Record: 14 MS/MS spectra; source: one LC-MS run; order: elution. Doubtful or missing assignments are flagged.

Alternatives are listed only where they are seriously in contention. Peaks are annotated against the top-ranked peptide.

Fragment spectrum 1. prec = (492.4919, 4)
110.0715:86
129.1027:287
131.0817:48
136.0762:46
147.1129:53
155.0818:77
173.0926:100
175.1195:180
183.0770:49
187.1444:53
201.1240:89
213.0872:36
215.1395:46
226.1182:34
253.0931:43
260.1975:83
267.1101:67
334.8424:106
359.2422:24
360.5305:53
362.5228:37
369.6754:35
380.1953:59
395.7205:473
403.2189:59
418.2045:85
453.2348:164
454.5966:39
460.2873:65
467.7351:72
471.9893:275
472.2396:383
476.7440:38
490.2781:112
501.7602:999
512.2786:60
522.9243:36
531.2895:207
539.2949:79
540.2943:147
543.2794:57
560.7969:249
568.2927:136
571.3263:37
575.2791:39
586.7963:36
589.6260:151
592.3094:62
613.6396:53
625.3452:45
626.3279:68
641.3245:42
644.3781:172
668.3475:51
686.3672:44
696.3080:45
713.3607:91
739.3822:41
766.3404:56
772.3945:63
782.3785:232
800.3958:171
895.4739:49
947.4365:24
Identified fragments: 501.7602: y9^2+, 395.7205: y7^2+, 175.1195: y1, 800.3958: b8-H2O, 453.2348: y8^2+, 589.6260: y16^3+, 490.2781: y4, 334.8424: y9^3+, 173.0926: a2, 713.3607: b7-H2O, 201.1240: internal SL, 418.2045: internal RSSS, 539.2949: b5-H2O, 626.3279: b6-H2O, 543.2794: y10-CH4SO^2+, 183.0770: b2-H2O, 575.2791: y10^2+, 213.0872: internal PD, 522.9243: y14^3+
Putative peptide: EASLRSSSM[Oxidation]PDSGRPAFR
ID confidence: high, 90%
Other candidates: none found

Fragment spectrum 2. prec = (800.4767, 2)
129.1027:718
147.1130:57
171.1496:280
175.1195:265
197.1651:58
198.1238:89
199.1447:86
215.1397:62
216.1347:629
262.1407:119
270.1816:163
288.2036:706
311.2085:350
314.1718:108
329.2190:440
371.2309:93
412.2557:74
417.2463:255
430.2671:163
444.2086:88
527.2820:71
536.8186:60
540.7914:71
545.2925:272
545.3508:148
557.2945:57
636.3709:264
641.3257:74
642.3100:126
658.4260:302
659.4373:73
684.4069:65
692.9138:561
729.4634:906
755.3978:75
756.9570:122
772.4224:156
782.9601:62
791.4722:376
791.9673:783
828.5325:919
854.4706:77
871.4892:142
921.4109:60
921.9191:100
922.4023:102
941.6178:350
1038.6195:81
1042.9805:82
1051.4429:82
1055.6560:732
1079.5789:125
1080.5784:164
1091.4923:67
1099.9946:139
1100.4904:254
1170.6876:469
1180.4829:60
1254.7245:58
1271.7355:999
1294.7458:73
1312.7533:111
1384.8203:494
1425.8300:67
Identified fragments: 1271.7355: y11, 828.5325: y7, 729.4634: y6, 791.9673: prec-NH3^2+, 1055.6560: y9, 288.2036: y2, 216.1347: b2, 692.9138: y12^2+, 1384.8203: y12, 1170.6876: y10, 329.2190: b3, 791.4722: prec-H2O^2+, 311.2085: b3-H2O, 941.6178: y8, 658.4260: y5, 545.2925: b5, 175.1195: y1, 636.3709: y11^2+, 417.2463: y3, 430.2671: b4, 772.4224: b7, 871.4892: b8, 642.3100: b6-NH3, 756.9570: y13^2+, 1312.7533: b12, 371.2309: internal LKE, 198.1238: b2-H2O, 444.2086: internal LTDN, 854.4706: b8-NH3, 755.3978: b7-NH3, 641.3257: b6-H2O, 412.2557: b4-H2O, 1294.7458: b12-H2O, 527.2820: b5-H2O, 1425.8300: b13, 215.1397: internal LT
Putative peptide: SKLTDNLVALKEIR
ID confidence: very high, 99%
Other candidates: none found

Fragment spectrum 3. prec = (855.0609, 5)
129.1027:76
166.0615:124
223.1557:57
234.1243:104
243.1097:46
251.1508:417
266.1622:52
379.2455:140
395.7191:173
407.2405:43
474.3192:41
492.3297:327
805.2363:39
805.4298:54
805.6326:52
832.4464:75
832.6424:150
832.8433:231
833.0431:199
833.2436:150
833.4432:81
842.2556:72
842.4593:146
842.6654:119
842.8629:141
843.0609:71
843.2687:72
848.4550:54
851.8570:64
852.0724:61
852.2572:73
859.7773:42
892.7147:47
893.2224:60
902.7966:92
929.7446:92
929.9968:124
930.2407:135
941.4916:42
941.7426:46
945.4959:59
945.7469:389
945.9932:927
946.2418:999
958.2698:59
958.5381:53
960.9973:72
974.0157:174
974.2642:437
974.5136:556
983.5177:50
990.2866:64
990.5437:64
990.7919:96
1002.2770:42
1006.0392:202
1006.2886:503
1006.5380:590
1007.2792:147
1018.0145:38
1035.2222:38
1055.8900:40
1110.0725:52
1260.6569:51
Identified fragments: 251.1508: b2, 492.3297: b4, 832.8433: y37^5+ 2nd isotope, 833.0431: y37^5+ 3rd isotope, 395.7191: y7^2+, 832.6424: y37^5+ isotope, 842.4593: prec-CH4SO^5+ isotope, 842.8629: prec-CH4SO^5+ 3rd isotope, 379.2455: b3, 842.6654: prec-CH4SO^5+ 2nd isotope, 902.7966: y24^3+, 832.4464: y37^5+, 842.2556: prec-CH4SO^5+, 945.4959: y25^3+, 223.1557: a2, 1260.6569: y34^3+, 859.7773: y23^3+, 474.3192: b4-H2O, 1055.8900: y28^3+
Putative peptide: IHKLPDTTSIFALKEIQLQKEASLRSSSM[Oxidation]PDSGRPAFR
ID confidence: low, 60%
Other candidates: anything else, low, 40%

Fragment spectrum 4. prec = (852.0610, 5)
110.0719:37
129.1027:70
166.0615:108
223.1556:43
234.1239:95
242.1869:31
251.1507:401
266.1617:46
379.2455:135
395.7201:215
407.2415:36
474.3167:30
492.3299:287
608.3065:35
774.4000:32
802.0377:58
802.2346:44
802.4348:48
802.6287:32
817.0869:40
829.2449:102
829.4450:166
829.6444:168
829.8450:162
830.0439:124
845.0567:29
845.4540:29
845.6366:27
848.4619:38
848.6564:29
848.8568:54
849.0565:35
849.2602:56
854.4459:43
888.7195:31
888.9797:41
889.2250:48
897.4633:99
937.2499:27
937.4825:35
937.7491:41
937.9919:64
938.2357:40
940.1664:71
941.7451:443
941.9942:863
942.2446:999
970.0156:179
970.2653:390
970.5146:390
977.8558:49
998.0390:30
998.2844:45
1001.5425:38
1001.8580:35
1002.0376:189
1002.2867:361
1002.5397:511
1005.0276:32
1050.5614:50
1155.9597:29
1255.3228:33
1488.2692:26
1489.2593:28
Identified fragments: 251.1507: b2, 492.3299: b4, 395.7201: y7^2+, 829.6444: y37^5+ 2nd isotope, 829.4450: y37^5+ isotope, 829.8450: y37^5+ 3rd isotope, 379.2455: b3, 829.2449: y37^5+, 897.4633: y24^3+, 940.1664: y25^3+, 848.8568: prec-NH3^5+ 2nd isotope, 1050.5614: y28^3+, 977.8558: y26^3+, 223.1556: a2, 854.4459: y23^3+, 1001.5425: y27^3+, 848.4619: prec-NH3^5+, 110.0719: immonium H, 849.0565: prec-NH3^5+ 3rd isotope, 1255.3228: y34^3+, 474.3167: b4-H2O, 1155.9597: b31^3+, 848.6564: prec-NH3^5+ isotope
Putative peptide: IHKLPDTTSIFALKEIQLQKEASLRSSSMPDSGRPAFR isolated at M+1
ID confidence: high, 90%
Other candidates: none found

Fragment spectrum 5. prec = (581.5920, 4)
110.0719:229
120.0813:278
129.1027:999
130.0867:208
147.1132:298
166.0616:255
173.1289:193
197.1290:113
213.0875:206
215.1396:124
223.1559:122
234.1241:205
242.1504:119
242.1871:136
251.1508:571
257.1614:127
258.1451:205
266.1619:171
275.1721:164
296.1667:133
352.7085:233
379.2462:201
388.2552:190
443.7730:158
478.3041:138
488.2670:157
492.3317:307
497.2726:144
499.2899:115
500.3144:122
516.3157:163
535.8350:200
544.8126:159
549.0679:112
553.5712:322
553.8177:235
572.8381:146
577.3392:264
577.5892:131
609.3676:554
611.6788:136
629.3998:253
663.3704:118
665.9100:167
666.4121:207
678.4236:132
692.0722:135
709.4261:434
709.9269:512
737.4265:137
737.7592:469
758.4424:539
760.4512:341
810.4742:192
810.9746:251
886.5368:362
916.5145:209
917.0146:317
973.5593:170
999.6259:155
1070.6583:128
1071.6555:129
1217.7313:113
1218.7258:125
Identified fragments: 129.1027: y1-H2O, 251.1508: b2, 609.3676: y10^2+, 758.4424: y6, 709.9269: y12^2+ isotope, 709.4261: y12^2+, 886.5368: y7, 917.0146: y16^2+ isotope, 492.3317: b4, 147.1132: y1, 120.0813: immonium F, 577.3392: prec-NH3^4+, 629.3998: y5, 810.9746: y14^2+ isotope, 553.8177: b10^2+, 352.7085: b6^2+, 110.0719: immonium H, 916.5145: y16^2+, 130.0867: y1-NH3, 666.4121: y11^2+ isotope, 213.0875: internal PD, 258.1451: y2-NH3, 379.2462: b3, 535.8350: y9^2+, 810.4742: y14^2+, 388.2552: y3, 266.1619: internal HK, 665.9100: y11^2+, 275.1721: y2, 516.3157: y4, 544.8126: b10-H2O^2+, 443.7730: y7^2+, 488.2670: b9-H2O^2+, 999.6259: y8, 497.2726: b9^2+, 737.4265: y19^3+, 242.1871: internal KL, 577.5892: prec-NH3^4+ isotope, 1071.6555: y9 isotope, 1070.6583: y9, 257.1614: y2-H2O, 1218.7258: y10 isotope, 500.3144: y8^2+, 223.1559: a2, 242.1504: internal IQ, 499.2899: y4-NH3, 1217.7313: y10
Putative peptide: IHKLPDTTSIFALKEIQLQK
ID confidence: very high, 99%
Other candidates: none found

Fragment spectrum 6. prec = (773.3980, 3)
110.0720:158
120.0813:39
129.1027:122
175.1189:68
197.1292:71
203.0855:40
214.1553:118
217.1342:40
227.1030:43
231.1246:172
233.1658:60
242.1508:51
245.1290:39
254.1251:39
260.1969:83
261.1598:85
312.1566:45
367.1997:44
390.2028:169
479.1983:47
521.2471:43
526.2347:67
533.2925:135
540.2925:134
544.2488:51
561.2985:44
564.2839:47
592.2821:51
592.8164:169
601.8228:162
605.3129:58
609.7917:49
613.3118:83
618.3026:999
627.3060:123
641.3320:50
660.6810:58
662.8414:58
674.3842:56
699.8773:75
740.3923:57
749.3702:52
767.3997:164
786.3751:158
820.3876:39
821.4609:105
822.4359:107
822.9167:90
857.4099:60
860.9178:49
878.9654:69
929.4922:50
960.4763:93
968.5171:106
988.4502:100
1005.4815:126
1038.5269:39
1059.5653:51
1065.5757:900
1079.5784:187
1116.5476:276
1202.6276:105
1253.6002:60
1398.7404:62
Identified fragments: 618.3026: b11-H2O^2+, 1065.5757: y9, 1116.5476: b10, 592.8164: y10-H2O^2+, 767.3997: prec-H2O^3+, 601.8228: y10^2+, 786.3751: b7, 110.0720: immonium H, 533.2925: y9^2+, 627.3060: b11^2+, 968.5171: y8, 1202.6276: y10, 821.4609: y7, 988.4502: b9, 261.1598: internal FL, 175.1189: y1, 1253.6002: b11, 233.1658: internal FL-CO, 857.4099: b8, 674.3842: y6, 749.3702: b13^2+, 561.2985: y5, 203.0855: internal AM, 217.1342: internal PF-CO, 245.1290: internal PF, 254.1251: b2-NH3, 120.0813: immonium F
Putative peptide: NRISAEDAMKHPFFLSLGER
ID confidence: very high, 99%
Other candidates: none found

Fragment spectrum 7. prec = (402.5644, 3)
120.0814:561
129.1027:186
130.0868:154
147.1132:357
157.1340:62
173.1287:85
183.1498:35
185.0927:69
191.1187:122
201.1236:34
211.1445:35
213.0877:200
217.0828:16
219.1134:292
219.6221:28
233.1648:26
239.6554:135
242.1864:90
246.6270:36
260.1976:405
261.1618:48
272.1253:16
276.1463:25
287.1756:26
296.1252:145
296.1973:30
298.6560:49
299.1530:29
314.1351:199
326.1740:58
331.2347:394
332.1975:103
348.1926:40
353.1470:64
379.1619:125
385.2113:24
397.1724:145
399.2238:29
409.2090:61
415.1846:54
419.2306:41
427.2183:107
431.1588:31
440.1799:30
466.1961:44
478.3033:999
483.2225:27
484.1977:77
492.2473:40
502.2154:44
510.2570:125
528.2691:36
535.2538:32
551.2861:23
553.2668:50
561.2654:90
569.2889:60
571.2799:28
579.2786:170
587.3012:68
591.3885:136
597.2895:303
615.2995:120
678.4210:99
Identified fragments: 478.3033: y4, 120.0814: immonium F, 260.1976: y2, 331.2347: y3, 147.1132: y1, 597.2895: b6-H2O, 219.1134: internal FA, 213.0877: internal PD, 314.1351: internal PDT, 129.1027: y1-H2O, 130.0868: y1-NH3, 296.1252: internal PDT-H2O, 591.3885: y5, 239.6554: y4^2+, 510.2570: b5-H2O, 191.1187: internal FA-CO, 615.2995: b6, 427.2183: b4, 332.1975: internal IFA, 678.4210: y6, 242.1864: y2-H2O, 173.1287: internal SI-CO, 185.0927: internal PD-CO, 587.3012: a6, 409.2090: b4-H2O, 326.1740: b3, 415.1846: internal PDTT, 261.1618: internal IF, 502.2154: internal PDTTS, 419.2306: internal SIFA, 348.1926: internal SIF, 528.2691: b5, 211.1445: b2, 183.1498: a2, 201.1236: internal SI, 296.1973: y5^2+, 399.2238: a4, 233.1648: internal IF-CO, 217.0828: internal DT
Putative peptide: LPDTTSIFALK
ID confidence: very high, 99%
Other candidates: none found

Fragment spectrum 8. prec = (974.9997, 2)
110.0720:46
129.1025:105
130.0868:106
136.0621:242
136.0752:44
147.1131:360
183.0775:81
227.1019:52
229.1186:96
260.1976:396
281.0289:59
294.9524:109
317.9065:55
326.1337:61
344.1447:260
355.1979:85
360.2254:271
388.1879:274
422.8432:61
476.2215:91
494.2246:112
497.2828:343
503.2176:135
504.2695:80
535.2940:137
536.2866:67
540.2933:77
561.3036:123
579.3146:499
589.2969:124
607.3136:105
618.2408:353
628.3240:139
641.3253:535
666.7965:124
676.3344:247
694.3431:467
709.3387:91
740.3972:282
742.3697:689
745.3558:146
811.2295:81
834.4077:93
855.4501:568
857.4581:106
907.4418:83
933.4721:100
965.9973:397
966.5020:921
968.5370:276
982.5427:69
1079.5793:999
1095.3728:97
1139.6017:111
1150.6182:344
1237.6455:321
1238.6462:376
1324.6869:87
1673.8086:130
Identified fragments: 1079.5793: y9, 966.5020: prec-NH3^2+, 641.3253: y5, 965.9973: prec-H2O^2+, 260.1976: y2, 1238.6462: y11 isotope, 147.1131: y1, 1150.6182: y10, 1237.6455: y11, 740.3972: y6, 130.0868: y1-NH3, 129.1025: y1-H2O, 1324.6869: y12, 355.1979: internal GPLS, 504.2695: y4, 540.2933: y9^2+, 110.0720: immonium H
Putative peptide: [Carbamyl]-SARGPLSSAPEIVHEDLK
ID confidence: high, 90%
Other candidates: none found

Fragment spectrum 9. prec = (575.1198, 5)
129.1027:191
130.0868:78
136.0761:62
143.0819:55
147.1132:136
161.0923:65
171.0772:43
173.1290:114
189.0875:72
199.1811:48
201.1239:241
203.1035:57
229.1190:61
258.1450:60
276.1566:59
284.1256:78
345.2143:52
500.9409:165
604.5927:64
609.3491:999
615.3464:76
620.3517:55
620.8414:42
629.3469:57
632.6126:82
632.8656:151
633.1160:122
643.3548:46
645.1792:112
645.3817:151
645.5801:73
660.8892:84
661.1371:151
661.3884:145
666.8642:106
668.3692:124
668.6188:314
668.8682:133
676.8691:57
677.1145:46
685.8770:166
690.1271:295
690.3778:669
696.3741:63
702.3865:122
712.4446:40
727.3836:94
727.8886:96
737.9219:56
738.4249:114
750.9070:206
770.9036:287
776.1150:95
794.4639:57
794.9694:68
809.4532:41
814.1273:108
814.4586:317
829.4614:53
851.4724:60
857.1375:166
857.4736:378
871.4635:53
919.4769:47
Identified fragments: 609.3491: y10^2+, 857.4736: y22^3+ isotope, 814.4586: y21^3+ isotope, 201.1239: b2, 750.9070: y13^2+, 129.1027: y1-H2O, 857.1375: y22^3+, 500.9409: y13^3+, 147.1132: y1, 702.3865: y12^2+, 173.1290: a2, 814.1273: y21^3+, 666.8642: y11^2+, 284.1256: internal PAD, 130.0868: y1-NH3, 136.0761: immonium Y, 258.1450: y2-H2O, 276.1566: y2, 629.3469: b11^2+
Putative peptide: ISTEDINKRLSLPADIRLPEGYLEK isolated at M+1
ID confidence: high, 90%
Other candidates: none found

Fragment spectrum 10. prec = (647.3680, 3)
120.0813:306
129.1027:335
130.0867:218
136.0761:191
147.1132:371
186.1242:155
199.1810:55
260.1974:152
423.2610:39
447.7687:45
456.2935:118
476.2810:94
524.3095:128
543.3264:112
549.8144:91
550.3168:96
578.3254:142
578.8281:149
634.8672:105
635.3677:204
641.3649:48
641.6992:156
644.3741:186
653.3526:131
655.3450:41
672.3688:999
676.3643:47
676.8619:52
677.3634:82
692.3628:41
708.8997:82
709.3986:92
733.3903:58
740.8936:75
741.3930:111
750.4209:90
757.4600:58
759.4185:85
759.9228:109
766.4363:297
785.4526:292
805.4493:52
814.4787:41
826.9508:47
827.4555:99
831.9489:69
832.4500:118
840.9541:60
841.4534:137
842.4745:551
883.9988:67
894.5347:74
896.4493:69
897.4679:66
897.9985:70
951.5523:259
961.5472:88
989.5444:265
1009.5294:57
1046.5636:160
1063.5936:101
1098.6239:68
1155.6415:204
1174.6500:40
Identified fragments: 672.3688: b6, 842.4745: b8, 147.1132: y1, 129.1027: y1-H2O, 120.0813: immonium F, 766.4363: y6, 785.4526: b7, 989.5444: b9, 951.5523: y8, 130.0867: y1-NH3, 1155.6415: y10, 635.3677: b12-H2O^2+, 136.0761: immonium Y, 644.3741: b12^2+, 1046.5636: b10, 186.1242: internal GK, 260.1974: y2, 578.8281: b11-H2O^2+, 578.3254: y10^2+, 653.3526: y5, 524.3095: y4, 456.2935: b4, 832.4500: b15-H2O^2+ isotope, 543.3264: b5, 759.9228: b14^2+ isotope, 634.8672: y11^2+, 550.3168: y9^2+ isotope, 476.2810: y8^2+, 709.3986: b13^2+ isotope, 549.8144: y9^2+, 750.4209: b14-H2O^2+, 961.5472: a9, 759.4185: b14^2+, 708.8997: b13^2+, 894.5347: y7, 831.9489: b15-H2O^2+, 1098.6239: y9, 840.9541: b15^2+, 757.4600: a7, 641.3649: prec-H2O^3+, 447.7687: y7^2+, 655.3450: b6-NH3, 814.4787: a8, 1174.6500: b11, 423.2610: y3
Putative peptide: RVSLSEIGFGKLETYIK
ID confidence: very high, 99%
Other candidates: none found

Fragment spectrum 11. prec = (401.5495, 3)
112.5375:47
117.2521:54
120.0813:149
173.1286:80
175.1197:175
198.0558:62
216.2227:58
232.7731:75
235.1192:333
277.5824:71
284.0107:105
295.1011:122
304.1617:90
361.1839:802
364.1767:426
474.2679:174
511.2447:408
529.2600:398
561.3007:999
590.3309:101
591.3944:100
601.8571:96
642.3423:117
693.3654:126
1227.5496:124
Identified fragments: 561.3007: y5, 361.1839: y3, 364.1767: b3-H2O, 511.2447: b4-H2O, 529.2600: b4, 235.1192: b2, 175.1197: y1, 474.2679: y4, 120.0813: immonium F, 642.3423: b5, 304.1617: y2
Putative peptide: HPFFLSLGER
ID confidence: very high, 99%
Other candidates: none found

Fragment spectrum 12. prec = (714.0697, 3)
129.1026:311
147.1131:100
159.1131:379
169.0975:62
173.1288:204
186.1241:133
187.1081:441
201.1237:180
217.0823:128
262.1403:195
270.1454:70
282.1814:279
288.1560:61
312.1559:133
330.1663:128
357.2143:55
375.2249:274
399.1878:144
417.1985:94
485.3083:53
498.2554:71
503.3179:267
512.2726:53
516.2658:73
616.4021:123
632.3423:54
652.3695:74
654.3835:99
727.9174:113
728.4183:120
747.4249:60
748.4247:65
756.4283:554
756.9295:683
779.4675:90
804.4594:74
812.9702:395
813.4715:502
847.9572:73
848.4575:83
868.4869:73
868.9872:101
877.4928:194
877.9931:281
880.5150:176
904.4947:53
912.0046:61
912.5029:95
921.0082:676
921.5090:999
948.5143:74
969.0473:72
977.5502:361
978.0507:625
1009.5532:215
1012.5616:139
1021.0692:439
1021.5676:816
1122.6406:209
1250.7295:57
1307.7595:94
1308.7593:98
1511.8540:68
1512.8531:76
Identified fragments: 921.5090: y16^2+ isotope, 1021.5676: y18^2+ isotope, 756.9295: y13^2+ isotope, 921.0082: y16^2+, 978.0507: y17^2+ isotope, 756.4283: y13^2+, 813.4715: y14^2+ isotope, 187.1081: b2, 1021.0692: y18^2+, 812.9702: y14^2+, 159.1131: a2, 977.5502: y17^2+, 129.1026: y1-H2O, 877.9931: y15^2+ isotope, 282.1814: b3-H2O, 375.2249: y3, 503.3179: y4, 1009.5532: y8, 1122.6406: y9, 173.1288: internal SL-CO, 262.1403: y2, 877.4928: y15^2+, 201.1237: internal SL, 880.5150: y7, 1012.5616: y18-NH3^2+, 186.1241: internal GK, 312.1559: internal LSE-H2O, 217.0823: internal SE, 330.1663: internal LSE, 616.4021: y5, 728.4183: y12^2+ isotope, 727.9174: y12^2+, 868.9872: y15-H2O^2+ isotope, 147.1131: y1, 654.3835: y11^2+, 1308.7593: y11 isotope, 912.5029: y16-NH3^2+, 1307.7595: y11, 417.1985: internal SLSE, 779.4675: y6, 1512.8531: y13 isotope, 804.4594: y14-NH3^2+, 868.4869: y15-H2O^2+, 516.2658: b5, 498.2554: b5-H2O, 270.1454: internal SLS-H2O, 1511.8540: y13, 169.0975: b2-H2O, 288.1560: internal SLS, 912.0046: y16-H2O^2+, 747.4249: y13-H2O^2+, 1250.7295: y10, 357.2143: y3-H2O, 485.3083: y4-H2O
Putative peptide: VSLSEIGFGKLETYIKLDK
ID confidence: very high, 99%
Other candidates: none found

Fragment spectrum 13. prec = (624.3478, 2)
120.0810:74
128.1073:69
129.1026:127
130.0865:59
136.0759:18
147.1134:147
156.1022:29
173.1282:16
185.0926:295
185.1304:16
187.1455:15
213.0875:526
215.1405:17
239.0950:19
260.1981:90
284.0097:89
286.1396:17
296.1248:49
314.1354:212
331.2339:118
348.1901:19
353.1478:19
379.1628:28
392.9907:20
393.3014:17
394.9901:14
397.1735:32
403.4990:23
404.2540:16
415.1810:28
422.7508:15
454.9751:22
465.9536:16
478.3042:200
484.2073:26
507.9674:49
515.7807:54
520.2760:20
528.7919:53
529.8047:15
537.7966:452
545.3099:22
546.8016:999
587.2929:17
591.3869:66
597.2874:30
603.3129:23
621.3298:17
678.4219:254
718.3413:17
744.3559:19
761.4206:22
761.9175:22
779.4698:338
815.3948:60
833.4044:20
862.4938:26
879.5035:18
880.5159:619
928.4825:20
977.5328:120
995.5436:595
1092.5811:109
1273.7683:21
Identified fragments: 546.8016: y10^2+, 880.5159: y8, 995.5436: y9, 213.0875: internal PD, 537.7966: y10-H2O^2+, 779.4698: y7, 185.0926: internal PD-CO, 678.4219: y6, 314.1354: internal PDT, 478.3042: y4, 147.1134: y1, 129.1026: y1-H2O, 977.5328: y9-H2O, 331.2339: y3, 260.1981: y2, 120.0810: immonium F, 128.1073: a1, 591.3869: y5, 130.0865: y1-NH3, 296.1248: internal PDT-H2O, 156.1022: b1, 415.1810: internal PDTT, 348.1901: internal SIF, 185.1304: internal AL
Putative peptide: [Acetyl]-LPDTTSIFALK
ID confidence: very high, 99%
Other candidates: none found

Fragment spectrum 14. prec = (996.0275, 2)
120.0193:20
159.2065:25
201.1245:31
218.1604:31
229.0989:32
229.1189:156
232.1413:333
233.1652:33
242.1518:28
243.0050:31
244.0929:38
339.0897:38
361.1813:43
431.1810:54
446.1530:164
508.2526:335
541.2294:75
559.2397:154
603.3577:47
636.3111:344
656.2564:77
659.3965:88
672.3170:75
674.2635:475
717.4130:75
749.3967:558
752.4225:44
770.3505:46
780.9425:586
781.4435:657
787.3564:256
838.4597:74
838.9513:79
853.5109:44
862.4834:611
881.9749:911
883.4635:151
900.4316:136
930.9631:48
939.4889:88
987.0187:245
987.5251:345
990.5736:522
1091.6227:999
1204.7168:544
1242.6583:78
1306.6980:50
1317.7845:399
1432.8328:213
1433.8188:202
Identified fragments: 1091.6227: y9, 881.9749: y16^2+, 781.4435: y14^2+ isotope, 862.4834: y7, 780.9425: y14^2+, 749.3967: y6, 1204.7168: y10, 990.5736: y8, 674.2635: b7, 1317.7845: y11, 987.5251: prec-NH3^2+, 636.3111: y5, 508.2526: y4, 232.1413: y2, 787.3564: b8, 987.0187: prec-H2O^2+, 1432.8328: y12, 229.1189: b2, 559.2397: b6, 900.4316: b9, 659.3965: y11^2+, 939.4889: y17^2+, 1242.6583: b12, 656.2564: b7-H2O, 541.2294: b6-H2O, 838.4597: y15^2+, 431.1810: b4, 930.9631: y17-NH3^2+, 752.4225: y13^2+, 361.1813: y3, 244.0929: internal DGA, 201.1245: a2, 242.1518: internal LQ
Putative peptide: LDSDGADLLTKLLQFEGR
ID confidence: very high, 99%
Other candidates: none found

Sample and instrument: Species: Homo sapiens. The protein sample was treated with trypsin for digestion. Fragmentation was done with HCD.